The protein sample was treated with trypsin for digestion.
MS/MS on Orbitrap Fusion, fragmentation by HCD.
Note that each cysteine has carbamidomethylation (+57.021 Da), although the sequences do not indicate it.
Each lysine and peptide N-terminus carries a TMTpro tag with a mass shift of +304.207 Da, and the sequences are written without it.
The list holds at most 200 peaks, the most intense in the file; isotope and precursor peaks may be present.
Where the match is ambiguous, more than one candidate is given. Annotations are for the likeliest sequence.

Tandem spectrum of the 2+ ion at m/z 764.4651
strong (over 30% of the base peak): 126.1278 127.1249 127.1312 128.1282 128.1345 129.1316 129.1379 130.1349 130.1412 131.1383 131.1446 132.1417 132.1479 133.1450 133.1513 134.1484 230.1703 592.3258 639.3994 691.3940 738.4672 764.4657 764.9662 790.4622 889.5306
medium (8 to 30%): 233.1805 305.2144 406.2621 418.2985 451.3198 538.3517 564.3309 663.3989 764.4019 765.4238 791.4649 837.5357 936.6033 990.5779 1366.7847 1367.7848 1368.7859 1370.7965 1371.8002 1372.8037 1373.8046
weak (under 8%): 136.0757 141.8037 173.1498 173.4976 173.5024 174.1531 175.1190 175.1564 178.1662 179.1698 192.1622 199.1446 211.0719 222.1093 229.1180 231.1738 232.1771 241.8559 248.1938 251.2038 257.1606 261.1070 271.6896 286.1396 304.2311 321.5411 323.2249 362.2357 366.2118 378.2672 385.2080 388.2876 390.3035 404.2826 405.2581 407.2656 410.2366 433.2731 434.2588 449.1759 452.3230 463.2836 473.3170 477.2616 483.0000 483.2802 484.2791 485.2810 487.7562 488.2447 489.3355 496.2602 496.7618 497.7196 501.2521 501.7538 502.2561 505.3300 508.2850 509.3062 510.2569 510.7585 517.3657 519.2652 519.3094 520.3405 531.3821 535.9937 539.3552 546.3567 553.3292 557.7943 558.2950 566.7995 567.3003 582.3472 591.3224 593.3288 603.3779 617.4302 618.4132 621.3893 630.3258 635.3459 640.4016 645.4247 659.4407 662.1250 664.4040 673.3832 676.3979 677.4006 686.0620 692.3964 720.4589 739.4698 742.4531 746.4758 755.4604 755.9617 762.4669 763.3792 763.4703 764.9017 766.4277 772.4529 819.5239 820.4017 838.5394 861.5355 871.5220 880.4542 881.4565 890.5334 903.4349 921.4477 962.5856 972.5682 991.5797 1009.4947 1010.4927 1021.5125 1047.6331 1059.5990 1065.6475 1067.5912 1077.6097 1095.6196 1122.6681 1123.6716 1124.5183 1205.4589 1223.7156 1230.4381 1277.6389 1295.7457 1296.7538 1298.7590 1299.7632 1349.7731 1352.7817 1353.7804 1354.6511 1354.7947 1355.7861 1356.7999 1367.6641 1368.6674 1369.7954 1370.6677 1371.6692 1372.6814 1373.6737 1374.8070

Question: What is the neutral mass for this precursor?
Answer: (m/z − 1.00728) × 2 = 1526.916 Da.

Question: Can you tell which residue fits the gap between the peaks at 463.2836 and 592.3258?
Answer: Measured gap 129.0422 versus residue mass 129.0426: a match to glutamate (E).

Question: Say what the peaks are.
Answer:
764.4657  p²⁺
128.1282  tag reporter
129.1316  tag reporter
130.1412  tag reporter
131.1446  tag reporter
133.1450  tag reporter
133.1513  tag reporter
130.1349  tag reporter
128.1345  tag reporter
131.1383  tag reporter
126.1278  tag reporter
127.1249  tag reporter
129.1379  tag reporter
132.1479  tag reporter
127.1312  tag reporter
132.1417  tag reporter
790.4622  b5
592.3258  b3
691.3940  b4
639.3994  y3
134.1484  tag reporter
889.5306  b6
764.9662  p²⁺ isotope
738.4672  y4
538.3517  y2
451.3198  y1
305.2144  cleaved tag
406.2621  b1
837.5357  y5
990.5779  b7
663.3989  a4
791.4649  b5 isotope
564.3309  a3
936.6033  y6
890.5334  b6 isotope
463.2836  b2
1122.6681  y8
692.3964  b4 isotope
640.4016  y3 isotope
762.4669  a5
593.3288  b3 isotope
378.2672  a1
739.4698  y4 isotope
838.5394  y5 isotope
755.4604  p-H2O²⁺
991.5797  b7 isotope
972.5682  b7-H2O
861.5355  a6
1059.5990  b8-H2O
1077.6097  b8
385.2080  int. GEVV
286.1396  int. GEV
539.3552  y2 isotope
1123.6716  y8 isotope
1065.6475  y7
673.3832  b4-H2O
452.3230  y1 isotope
621.3893  y3-H2O
819.5239  y5-H2O
755.9617  p-H2O²⁺ isotope
664.4040  a4 isotope
763.4703  a5 isotope
720.4589  y4-H2O
871.5220  b6-H2O
1047.6331  y7-H2O
772.4529  b5-H2O
962.5856  a7
407.2656  b1 isotope
199.1446  int. VV
229.1180  int. EV
553.3292  y8-NH3²⁺
520.3405  y2-H2O

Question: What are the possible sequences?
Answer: TGEVVVTSK - 99%